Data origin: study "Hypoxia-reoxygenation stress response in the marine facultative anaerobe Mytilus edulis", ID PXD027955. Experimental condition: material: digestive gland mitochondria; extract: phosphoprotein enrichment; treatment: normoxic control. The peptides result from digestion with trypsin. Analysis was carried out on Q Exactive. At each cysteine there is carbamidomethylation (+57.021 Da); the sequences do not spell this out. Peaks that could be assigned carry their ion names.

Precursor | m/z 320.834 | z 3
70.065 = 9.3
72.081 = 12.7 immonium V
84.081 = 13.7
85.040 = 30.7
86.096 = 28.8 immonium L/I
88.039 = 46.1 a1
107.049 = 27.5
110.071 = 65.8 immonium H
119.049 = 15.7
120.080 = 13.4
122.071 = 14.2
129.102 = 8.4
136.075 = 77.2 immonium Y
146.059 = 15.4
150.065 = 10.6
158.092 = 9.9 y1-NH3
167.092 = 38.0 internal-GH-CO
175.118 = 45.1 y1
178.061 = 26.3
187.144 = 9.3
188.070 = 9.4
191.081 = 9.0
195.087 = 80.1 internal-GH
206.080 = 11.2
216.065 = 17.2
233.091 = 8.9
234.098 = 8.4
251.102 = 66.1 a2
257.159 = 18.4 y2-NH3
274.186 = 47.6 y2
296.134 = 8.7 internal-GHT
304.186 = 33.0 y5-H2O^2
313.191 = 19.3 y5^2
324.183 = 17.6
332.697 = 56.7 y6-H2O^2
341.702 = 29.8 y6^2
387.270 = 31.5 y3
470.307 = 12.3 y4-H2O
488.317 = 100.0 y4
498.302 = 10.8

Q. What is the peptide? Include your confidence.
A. DYGHTIVR (prob. 99%)

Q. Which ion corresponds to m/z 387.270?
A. m/z 387.270 is assigned as y3, that is, the last 3 residues (IVR), charge 1+.

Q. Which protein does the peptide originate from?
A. Leucine-rich repeat-containing protein 59 (MEDL_29533, A0A8S3SCM0), residues 259 to 266.